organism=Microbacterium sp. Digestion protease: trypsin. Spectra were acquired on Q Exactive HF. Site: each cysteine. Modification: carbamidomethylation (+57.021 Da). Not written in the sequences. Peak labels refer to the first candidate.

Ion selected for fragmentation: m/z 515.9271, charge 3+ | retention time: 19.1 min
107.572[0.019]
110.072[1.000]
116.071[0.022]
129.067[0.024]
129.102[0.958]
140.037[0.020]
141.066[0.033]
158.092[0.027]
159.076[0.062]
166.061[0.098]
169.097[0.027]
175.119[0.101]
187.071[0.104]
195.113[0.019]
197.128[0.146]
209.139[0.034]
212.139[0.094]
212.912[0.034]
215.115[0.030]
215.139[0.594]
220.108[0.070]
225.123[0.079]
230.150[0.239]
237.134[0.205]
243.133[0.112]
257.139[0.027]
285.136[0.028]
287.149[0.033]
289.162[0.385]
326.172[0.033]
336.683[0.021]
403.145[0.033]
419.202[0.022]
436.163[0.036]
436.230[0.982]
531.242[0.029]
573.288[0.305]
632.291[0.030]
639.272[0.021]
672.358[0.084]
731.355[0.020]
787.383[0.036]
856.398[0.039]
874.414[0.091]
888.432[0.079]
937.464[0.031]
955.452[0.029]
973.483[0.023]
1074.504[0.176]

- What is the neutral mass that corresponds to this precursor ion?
  Taking the proton mass 1.00728 off the m/z and then multiplying by 3 gives 1544.759 Da.

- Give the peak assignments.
  175.119 → y1
289.162 → y3
436.230 → y4
573.288 → y5
287.149 → y5++
672.358 → y6
336.683 → y6++
787.383 → y7
888.432 → y8
1074.504 → y10
243.133 → b2
874.414 → b8
973.483 → b9
158.092 → y1-NH3
215.115 → y2-NH3
419.202 → y4-NH3
225.123 → b2-H2O
326.172 → b3-H2O
856.398 → b8-H2O
215.139 → a2
159.076 → int(GE-CO)
187.071 → int(GE)
209.139 → int(VH-CO)
212.139 → int(TK-H2O)
230.150 → int(TK)
237.134 → int(VH)
257.139 → int(HF-CO)
285.136 → int(HF)
403.145 → int(GETD)
110.072 → imm. H

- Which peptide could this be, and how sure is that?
  ELTKGETDVHFGGR
Confidence in the match: firm
Alternatives: none

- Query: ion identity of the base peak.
  m/z 110.072 corresponds to imm. H, i.e. the immonium ion of histidine.